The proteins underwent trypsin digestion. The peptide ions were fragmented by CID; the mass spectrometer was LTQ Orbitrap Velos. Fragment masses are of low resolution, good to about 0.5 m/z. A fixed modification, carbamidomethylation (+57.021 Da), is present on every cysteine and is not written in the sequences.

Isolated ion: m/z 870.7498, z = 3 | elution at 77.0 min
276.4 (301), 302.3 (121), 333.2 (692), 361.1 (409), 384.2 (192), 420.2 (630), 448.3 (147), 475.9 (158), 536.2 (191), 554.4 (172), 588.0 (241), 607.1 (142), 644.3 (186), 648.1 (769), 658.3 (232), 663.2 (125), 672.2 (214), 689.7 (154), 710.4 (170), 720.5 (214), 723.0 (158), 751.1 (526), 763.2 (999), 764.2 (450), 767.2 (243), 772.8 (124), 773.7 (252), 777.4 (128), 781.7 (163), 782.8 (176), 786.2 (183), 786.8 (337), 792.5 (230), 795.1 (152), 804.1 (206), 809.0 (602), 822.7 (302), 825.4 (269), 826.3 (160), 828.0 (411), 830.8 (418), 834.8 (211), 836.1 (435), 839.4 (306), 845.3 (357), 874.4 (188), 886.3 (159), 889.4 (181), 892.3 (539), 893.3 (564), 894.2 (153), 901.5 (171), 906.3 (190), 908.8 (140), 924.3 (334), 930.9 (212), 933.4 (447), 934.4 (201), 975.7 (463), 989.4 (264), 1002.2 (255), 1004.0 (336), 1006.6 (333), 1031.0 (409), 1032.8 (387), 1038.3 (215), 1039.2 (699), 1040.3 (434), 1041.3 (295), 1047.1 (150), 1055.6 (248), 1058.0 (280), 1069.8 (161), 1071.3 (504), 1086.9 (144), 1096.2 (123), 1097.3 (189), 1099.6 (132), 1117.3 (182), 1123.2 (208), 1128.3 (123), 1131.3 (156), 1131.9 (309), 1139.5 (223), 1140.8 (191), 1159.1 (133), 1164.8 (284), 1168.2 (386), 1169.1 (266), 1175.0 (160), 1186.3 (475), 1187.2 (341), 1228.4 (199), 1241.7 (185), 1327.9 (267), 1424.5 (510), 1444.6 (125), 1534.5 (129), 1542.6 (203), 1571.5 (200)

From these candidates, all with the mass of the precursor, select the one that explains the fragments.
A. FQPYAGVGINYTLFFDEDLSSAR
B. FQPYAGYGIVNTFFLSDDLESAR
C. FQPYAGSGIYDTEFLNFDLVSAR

A

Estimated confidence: confident
Peak annotations: 333.2 [y(3)] | 420.2 [y(4)] | 536.2 [b(4)] | 607.1 [b(5)] | 648.1 [y(6)] | 763.2 [b(7)] | 764.2 [b(7) isotope] | 777.4 [y(7) or b(14)-H2O 2+] | 786.8 [b(14) 2+] | 839.4 [y(14) 2+] | 874.4 [y(8)-H2O] | 892.3 [y(8)] | 924.3 [y(16) 2+] | 933.4 [b(9)] | 934.4 [b(9) isotope] | 1038.3 [y(19) 2+] | 1039.2 [y(9)] | 1040.3 [y(9) isotope] | 1086.9 [b(19)-H2O 2+] | 1096.2 [b(19) 2+] | 1139.5 [b(20) 2+] | 1168.2 [y(21) 2+] | 1186.3 [y(10)] | 1187.2 [y(10) isotope] | 1424.5 [b(13)] | 1571.5 [b(14)]